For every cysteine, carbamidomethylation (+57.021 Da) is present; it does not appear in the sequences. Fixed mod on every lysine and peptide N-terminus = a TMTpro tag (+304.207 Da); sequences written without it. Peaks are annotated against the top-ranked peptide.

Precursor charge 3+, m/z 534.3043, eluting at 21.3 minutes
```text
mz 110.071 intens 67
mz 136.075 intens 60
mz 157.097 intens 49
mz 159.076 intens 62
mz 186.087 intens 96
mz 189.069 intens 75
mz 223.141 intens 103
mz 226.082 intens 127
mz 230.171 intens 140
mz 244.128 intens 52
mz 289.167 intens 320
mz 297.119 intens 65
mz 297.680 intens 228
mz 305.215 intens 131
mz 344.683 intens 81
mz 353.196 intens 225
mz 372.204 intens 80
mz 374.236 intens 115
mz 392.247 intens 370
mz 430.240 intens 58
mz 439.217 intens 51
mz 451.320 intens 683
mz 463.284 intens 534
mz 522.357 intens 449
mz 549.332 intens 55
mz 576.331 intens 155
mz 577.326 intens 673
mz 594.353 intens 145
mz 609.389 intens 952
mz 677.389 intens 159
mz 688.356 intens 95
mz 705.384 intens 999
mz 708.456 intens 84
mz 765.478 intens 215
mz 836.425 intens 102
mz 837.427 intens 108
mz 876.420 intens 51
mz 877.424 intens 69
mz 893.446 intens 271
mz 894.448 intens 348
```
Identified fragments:
ion	m/z
b4	705.384
y3	609.389
y1	451.320
b3	577.326
b2	463.284
y2	522.357
b1	392.247
b6	893.446
y5	765.478
a4	677.389
intact tag	305.215
y5-H2O++	374.236
b5 isotope	837.427
b5	836.425
internal-AN	186.087
b4-NH3	688.356
y4	708.456
internal-MG	189.069
internal-SA	159.076
a3	549.332
internal-GVS	244.128
b6-NH3	876.420
internal-GV	157.097
Call: SANQMGVSAK
Confidence: 0.99
PTMs: only the fixed ones | Intensity explained: 73% | Bond coverage: 9 of 9 | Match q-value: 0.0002 | Protein: Mediator of RNA polymerase II transcription subunit 27 (MED27, Q6P2C8) | Precursor neutral mass: 1599.891 Da | Stretches of unproven order: none

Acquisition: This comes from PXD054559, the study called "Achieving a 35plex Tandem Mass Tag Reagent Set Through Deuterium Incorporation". The specimen is from Homo sapiens. Sample details: material: cells. Digestion was done with trypsin. Spectra were acquired by HCD fragmentation.